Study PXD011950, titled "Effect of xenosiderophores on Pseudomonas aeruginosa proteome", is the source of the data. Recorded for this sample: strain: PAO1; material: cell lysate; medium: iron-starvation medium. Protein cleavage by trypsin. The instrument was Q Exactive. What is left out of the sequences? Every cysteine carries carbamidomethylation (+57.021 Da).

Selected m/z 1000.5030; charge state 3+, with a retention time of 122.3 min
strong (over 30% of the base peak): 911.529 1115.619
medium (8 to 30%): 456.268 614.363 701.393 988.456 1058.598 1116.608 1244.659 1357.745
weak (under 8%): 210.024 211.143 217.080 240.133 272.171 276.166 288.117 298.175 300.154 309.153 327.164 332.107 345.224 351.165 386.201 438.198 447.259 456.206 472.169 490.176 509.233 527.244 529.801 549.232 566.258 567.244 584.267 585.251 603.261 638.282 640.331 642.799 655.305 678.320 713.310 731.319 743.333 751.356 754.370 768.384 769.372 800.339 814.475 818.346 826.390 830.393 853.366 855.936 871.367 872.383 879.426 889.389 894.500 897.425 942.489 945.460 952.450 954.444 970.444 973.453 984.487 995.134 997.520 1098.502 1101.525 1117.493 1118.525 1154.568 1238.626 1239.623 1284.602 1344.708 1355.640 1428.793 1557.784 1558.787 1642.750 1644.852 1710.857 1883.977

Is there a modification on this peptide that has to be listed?
None to report.

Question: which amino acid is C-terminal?
Arginine, symbol R.

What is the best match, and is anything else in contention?
SASEDLQSAVQPAASEALEGFPLSPLQTR
Probability: 98%

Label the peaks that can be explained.
y8 = 911.529 | y10 = 1115.619 | y5 = 614.363 | y11 = 1244.659 | y6 = 701.393 | y9 = 1058.598 | b10 = 988.456 | y8(2+) = 456.268 | y12 = 1357.745 | internal PAASEA = 527.244 | b7 = 731.319 | b10-H2O = 970.444 | b9 = 889.389 | y7 = 814.475 | b6-H2O = 585.251 | b6 = 603.261 | b11-H2O = 1098.502 | internal PAASE = 456.206 | y13 = 1428.793 | internal ASE = 288.117 | b7-H2O = 713.310 | b8 = 818.346 | internal PAA = 240.133 | b5-H2O = 472.169 | y2 = 276.166 | y9(2+) = 529.801 | internal PLS = 298.175 | internal LEG = 300.154 | y15 = 1644.852 | b5 = 490.176 | b8-H2O = 800.339 | y8-NH3 = 894.500 | y19-H2O(2+) = 997.520 | internal SED = 332.107 | internal SE = 217.080 | internal PL = 211.143 | y18(2+) = 942.489 | y18 = 1883.977 | b14 = 1355.640 | internal PAAS = 327.164 | b13 = 1284.602 | internal QSAV = 386.201 | y8-H2O(2+) = 447.259 | b17 = 1642.750

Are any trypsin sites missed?
No.

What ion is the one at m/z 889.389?
m/z 889.389 is b9: the first 9 residues (SASEDLQSA), charge 1+.

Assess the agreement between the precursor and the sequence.
Using the theoretical m/z of 1000.5034, one obtains an error of -0.4 ppm.